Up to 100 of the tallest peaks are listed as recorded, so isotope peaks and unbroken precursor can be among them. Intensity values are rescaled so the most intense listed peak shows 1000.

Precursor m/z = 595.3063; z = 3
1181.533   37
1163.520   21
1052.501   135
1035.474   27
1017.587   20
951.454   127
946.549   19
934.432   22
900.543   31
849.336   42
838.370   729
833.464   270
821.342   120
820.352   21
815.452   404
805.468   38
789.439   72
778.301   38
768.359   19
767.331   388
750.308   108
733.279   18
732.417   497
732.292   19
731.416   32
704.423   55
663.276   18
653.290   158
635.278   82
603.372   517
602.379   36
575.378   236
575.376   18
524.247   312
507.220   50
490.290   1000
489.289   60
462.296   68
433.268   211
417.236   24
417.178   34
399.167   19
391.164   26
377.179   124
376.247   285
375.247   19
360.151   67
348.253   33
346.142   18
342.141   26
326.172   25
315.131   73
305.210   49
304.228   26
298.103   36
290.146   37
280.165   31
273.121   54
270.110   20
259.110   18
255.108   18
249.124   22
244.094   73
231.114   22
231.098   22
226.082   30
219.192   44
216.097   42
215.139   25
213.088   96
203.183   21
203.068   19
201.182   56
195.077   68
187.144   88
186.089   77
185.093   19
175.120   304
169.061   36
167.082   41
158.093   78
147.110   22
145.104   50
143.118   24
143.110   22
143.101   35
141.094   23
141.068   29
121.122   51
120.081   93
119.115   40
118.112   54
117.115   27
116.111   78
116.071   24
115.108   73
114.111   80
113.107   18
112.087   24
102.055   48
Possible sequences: {"[+304.2054]-AGGIETIANEFSDR": "99%"}
PTMs: an iTRAQ 8-plex tag on the N-terminus | Theoretical neutral mass: 1782.9055 Da | Precursor mass error: -4.7 ppm | Explained intensity: 85% | From protein: Heat shock protein 105 kDa (Hsph1, Q61699) | Protein positions: 20-33 | Species: Mus musculus | Measured neutral mass: 1782.897 Da
Fragment ions:
175.120,y1
290.146,y2
377.179,y3
524.247,y4
653.290,y5
767.331,y6
838.370,y7
951.454,y8
1052.501,y9
1181.533,y10
376.247,b1
433.268,b2
490.290,b3
603.372,b4
732.417,b5
833.464,b6
946.549,b7
1017.587,b8
158.093,y1-NH3
273.121,y2-NH3
360.151,y3-NH3
507.220,y4-NH3
635.278,y5-H2O
750.308,y6-NH3
820.352,y7-H2O
821.342,y7-NH3
934.432,y8-NH3
1035.474,y9-NH3
1163.520,y10-H2O
815.452,b6-H2O
348.253,a1
462.296,a3
575.378,a4
704.423,a5
805.468,a6
186.089,AN internal
187.144,TI-CO internal
203.068,SD internal
213.088,ET-H2O internal
215.139,TI internal
216.097,NE-CO internal
226.082,NE-H2O internal
231.098,ET internal
244.094,NE internal
315.131,ANE internal
391.164,NEF internal
102.055,immonium E
112.087,immonium R-NH3
305.210,whole tag
113.107,reporter
114.111,reporter
115.108,reporter
116.111,reporter
117.115,reporter
118.112,reporter
119.115,reporter
121.122,reporter

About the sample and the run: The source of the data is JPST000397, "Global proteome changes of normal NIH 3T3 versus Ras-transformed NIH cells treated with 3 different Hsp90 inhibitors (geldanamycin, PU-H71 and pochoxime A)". Sample: Mus musculus. The sample: material: cultured fibroblast cells; time: 24 h treatment; medium: DMEM with 10% fetal bovine serum; mixed in run: normal NIH-3T3 and Ras-transformed NIH-3T3 cells treated with vehicle (DMSO), geldanamycin, PU-H71 or pochoxime A. The protease here was trypsin. MS instrument: TripleTOF 5600.